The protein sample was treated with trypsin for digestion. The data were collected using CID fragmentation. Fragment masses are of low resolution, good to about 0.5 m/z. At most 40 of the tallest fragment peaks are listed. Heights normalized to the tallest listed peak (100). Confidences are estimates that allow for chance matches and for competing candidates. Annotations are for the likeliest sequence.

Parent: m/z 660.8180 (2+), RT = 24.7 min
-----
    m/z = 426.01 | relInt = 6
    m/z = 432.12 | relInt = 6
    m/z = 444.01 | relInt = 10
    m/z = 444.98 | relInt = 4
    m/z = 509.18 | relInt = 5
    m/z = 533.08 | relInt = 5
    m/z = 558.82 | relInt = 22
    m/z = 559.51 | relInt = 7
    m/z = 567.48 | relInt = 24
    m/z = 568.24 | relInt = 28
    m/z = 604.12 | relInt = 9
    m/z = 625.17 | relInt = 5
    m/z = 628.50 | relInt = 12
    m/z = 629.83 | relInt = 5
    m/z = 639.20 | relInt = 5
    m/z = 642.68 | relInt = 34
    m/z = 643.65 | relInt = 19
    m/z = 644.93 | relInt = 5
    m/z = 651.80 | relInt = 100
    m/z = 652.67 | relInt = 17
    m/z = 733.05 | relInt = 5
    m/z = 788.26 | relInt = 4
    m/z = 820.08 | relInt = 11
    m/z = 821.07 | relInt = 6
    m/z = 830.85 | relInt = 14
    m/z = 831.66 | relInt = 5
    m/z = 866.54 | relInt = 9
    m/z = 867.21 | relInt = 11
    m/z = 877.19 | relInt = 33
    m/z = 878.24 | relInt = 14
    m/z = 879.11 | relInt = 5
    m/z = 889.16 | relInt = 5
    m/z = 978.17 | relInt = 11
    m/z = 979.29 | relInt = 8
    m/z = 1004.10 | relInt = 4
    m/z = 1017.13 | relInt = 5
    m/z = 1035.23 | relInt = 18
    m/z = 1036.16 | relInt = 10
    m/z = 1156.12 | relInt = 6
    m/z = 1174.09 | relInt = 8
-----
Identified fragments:
651.80	precursor-H2O 2+
877.19	y_9
567.48	y_12 2+
558.82	y_12-H2O 2+
1035.23	y_11
878.24	y_9 isotope
820.08	y_8
978.17	y_10
1036.16	y_11 isotope
444.01	b_5
604.12	y_6
979.29	y_10 isotope
821.07	y_8 isotope
432.12	y_4
426.01	b_5-H2O
625.17	y_13 2+
733.05	y_7
1017.13	y_11-H2O
533.08	y_5
889.16	b_10
788.26	b_9
1004.10	b_11
First choice: ADVGTGSEATDAVK
Est. probability: 99%
Modified residues: none | Molecular formula: C53H89N15O24 | Calculated monoisotopic mass: 1319.6205 Da | Intensity explained: 62% | Bonds covered: 11 of 13 | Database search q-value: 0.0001